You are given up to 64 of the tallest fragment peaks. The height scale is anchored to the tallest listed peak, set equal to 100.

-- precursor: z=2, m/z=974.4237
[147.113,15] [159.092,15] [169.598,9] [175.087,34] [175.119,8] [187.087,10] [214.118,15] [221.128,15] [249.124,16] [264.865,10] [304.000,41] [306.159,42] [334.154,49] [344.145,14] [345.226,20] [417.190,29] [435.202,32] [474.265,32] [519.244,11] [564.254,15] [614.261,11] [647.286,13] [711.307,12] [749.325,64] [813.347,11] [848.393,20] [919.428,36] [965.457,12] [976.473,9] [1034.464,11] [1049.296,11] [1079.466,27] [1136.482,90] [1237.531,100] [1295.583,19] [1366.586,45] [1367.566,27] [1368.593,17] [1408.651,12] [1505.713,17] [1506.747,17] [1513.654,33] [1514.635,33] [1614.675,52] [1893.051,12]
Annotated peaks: y(1) +R (175.119), y(3) +GL (345.226), y(4) +E (474.265), y(6) +C[+57.0215]D (749.325), y(7) +V (848.393), y(8) +A (919.428), y(9) +C[+57.0215] (1079.466), y(10) +G (1136.482), y(11) +T (1237.531), y(12) +E (1366.586), y(13) +F (1513.654), y(14) +T (1614.675), b(2) +FW (334.154), b(3) +T (435.202), b(5) +FE (711.307), b(3)-H2O (417.190), b(4)-H2O (564.254), a(2) (306.159), int TF-CO (221.128), int TF (249.124), imm. W (159.092)
ID: FWTFETGC[+57.0215]AVC[+57.0215]DEGLR
Match confidence: very high, 99%
Molecular formula: C85H122N22O27S2; Mass error: +1.9 ppm; Explained intensity: 66%; Cleavages seen: 12 of 15; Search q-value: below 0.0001; Protein: Procollagen-lysine,2-oxoglutarate 5-dioxygenase 1 (PLOD1, O77588); Position in protein: 259-274

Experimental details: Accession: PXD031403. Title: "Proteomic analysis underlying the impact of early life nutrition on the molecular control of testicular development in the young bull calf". Organism(s): Bos taurus. The sample: material: testes parenchyma. The peptides result from digestion with trypsin. Peptides were fragmented with HCD and the spectra were recorded on Q Exactive.